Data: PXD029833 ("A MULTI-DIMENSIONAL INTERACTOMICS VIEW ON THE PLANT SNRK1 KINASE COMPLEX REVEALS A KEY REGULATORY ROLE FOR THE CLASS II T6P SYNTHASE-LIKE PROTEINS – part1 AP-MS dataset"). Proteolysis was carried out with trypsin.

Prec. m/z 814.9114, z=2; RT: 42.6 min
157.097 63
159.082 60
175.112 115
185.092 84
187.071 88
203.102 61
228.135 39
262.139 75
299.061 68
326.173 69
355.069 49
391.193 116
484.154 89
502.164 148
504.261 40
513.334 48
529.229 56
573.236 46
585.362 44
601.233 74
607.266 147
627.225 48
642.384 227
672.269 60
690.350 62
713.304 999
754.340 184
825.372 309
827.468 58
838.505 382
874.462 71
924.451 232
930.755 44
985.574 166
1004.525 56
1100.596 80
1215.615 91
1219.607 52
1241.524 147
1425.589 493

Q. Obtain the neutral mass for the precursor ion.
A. 1627.808 Da. Working: subtract the proton mass 1.00728 from the m/z, then multiply by 2.

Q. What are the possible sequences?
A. {"DALNDDFPVGPLIN(deam)K": "99%"}

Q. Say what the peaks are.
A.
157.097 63 ?
159.082 60 ?
175.112 115 ?
185.092 84 ?
187.071 88 b2
203.102 61 ?
228.135 39 ?
262.139 75 y2
299.061 68 ?
326.173 69 ?
355.069 49 ?
391.193 116 ?
484.154 89 ?
502.164 148 ?
504.261 40 ?
513.334 48 ?
529.229 56 b5
573.236 46 ?
585.362 44 y5
601.233 74 ?
607.266 147 ?
627.225 48 b6-NH3
642.384 227 y6
672.269 60 ?
690.350 62 ?
713.304 999 ?
754.340 184 ?
825.372 309 ?
827.468 58 ?
838.505 382 y8
874.462 71 ?
924.451 232 ?
930.755 44 ?
985.574 166 y9
1004.525 56 ?
1100.596 80 y10
1215.615 91 y11
1219.607 52 ?
1241.524 147 ?
1425.589 493 ?